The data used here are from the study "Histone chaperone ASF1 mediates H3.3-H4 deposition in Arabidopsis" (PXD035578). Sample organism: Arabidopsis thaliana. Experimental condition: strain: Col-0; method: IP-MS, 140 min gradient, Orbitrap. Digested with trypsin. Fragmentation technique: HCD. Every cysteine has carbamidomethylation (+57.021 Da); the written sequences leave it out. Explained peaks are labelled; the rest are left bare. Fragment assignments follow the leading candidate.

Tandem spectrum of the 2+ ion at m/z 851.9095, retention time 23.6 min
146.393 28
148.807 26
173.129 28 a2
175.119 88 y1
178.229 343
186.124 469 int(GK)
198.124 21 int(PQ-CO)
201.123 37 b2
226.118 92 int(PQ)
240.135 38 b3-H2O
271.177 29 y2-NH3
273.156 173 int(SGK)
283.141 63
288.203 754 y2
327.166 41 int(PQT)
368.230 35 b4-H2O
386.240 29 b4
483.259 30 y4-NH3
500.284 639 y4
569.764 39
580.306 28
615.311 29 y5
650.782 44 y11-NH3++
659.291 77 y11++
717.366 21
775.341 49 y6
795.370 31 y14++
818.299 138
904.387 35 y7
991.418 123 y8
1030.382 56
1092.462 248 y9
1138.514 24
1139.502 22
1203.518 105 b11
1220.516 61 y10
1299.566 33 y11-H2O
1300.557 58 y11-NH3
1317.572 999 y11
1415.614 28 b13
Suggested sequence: LSGKPQTSECDPDLR
Chance of being right: 99%
PTMs: only the fixed ones
Molecular formula: C69H115N21O27S
Theoretical neutral mass: 1701.7992 Da
Explained intensity: 85%